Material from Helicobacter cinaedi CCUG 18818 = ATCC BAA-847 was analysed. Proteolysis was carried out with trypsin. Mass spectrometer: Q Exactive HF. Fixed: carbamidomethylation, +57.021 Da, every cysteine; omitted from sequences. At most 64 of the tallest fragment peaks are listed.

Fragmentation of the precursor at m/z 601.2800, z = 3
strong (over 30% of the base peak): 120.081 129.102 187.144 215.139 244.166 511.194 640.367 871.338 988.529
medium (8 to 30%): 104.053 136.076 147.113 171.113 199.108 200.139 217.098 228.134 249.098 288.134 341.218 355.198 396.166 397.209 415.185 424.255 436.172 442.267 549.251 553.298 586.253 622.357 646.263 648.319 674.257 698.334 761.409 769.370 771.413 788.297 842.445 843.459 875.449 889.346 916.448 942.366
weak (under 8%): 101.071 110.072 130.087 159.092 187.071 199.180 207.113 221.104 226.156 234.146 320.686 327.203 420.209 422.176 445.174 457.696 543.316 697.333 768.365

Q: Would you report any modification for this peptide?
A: Yes, it is modified: cyclisation to pyroglutamate on the N-terminus.

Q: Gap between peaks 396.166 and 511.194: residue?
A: The residue matching the gap of 115.028 is aspartate (D), residue mass 115.027.

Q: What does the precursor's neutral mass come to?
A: The calculation (m/z − 1.00728) × 3 returns 1800.818 Da.

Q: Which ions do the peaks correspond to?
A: 147.113 = y1 +K | 244.166 = y2 +P | 442.267 = y4 +PT | 543.316 = y5 +T | 640.367 = y6 +P | 320.686 = y6 2+ | 771.413 = y7 +M | 842.445 = y8 +A | 249.098 = b2 +[-17.0265]-QH | 396.166 = b3 +F | 511.194 = b4 +D | 674.257 = b5 +Y | 788.297 = b6 +N | 889.346 = b7 +T | 445.174 = b7 2+ | 129.102 = y1-H2O | 130.087 = y1-NH3 | 226.156 = y2-H2O | 327.203 = y3-H2O | 424.255 = y4-H2O | 622.357 = y6-H2O | 768.365 = y14-H2O 2+ | 871.338 = b7-H2O | 436.172 = b7-H2O 2+ | 942.366 = b8-H2O | 221.104 = a2 | 646.263 = a5 | 171.113 = int. PT-CO | 199.108 = int. PT | 397.209 = int. PTPT | 101.071 = imm Q | 104.053 = imm M | 110.072 = imm H | 120.081 = imm F | 136.076 = imm Y

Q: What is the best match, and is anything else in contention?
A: [-17.0265]-QHFDYNTAAMPTPTPK 99%

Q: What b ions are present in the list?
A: b2, b3, b4, b5, b6 and b7.

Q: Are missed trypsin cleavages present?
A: Count: 0.

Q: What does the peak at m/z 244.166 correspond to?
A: What appears at m/z 244.166 is y2, namely the last 2 residues (PK), charge 1+.

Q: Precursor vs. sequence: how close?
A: The theoretical m/z is 601.2786, which gives an error of +2.2 ppm.